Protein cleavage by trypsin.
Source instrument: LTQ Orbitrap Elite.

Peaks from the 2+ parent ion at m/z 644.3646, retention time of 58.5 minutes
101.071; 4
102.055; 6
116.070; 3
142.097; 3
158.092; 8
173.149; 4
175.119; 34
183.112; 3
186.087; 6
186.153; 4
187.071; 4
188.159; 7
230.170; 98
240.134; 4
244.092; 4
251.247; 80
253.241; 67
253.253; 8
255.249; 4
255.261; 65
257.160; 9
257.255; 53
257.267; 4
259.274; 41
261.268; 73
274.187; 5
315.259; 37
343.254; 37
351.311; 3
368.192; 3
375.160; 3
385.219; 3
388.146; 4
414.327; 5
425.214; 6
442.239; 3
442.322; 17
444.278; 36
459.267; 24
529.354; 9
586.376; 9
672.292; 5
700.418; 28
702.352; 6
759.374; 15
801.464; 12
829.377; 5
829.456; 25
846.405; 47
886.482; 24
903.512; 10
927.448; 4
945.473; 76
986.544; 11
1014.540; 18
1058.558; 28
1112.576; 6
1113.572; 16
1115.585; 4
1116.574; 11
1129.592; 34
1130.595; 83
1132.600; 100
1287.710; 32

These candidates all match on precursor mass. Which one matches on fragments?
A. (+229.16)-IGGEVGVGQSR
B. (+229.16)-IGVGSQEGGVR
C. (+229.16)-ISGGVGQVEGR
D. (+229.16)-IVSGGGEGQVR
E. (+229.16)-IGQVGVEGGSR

Best fit: D
Matched fragment ions of the b and y series: 3 for A, 5 for B, 4 for C, 15 for D and 3 for E.

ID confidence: 0.99
Fragment assignments: 175.12 is y1, 274.19 is y2, 459.27 is y4, 702.35 is y7, 759.37 is y8, 846.41 is y9, 945.47 is y10, 343.25 is b1, 442.32 is b2, 529.35 is b3, 586.38 is b4, 700.42 is b6, 829.46 is b7, 886.48 is b8, 1014.54 is b9, 158.09 is y1-NH3, 257.16 is y2-NH3, 385.22 is y3-NH3, 442.24 is y4-NH3, 829.38 is y9-NH3, 315.26 is a1, 414.33 is a2, 801.46 is a7, 986.54 is a9, 244.09 is GGE internal, 101.07 is immonium Q, 102.06 is immonium E, 230.17 is intact tag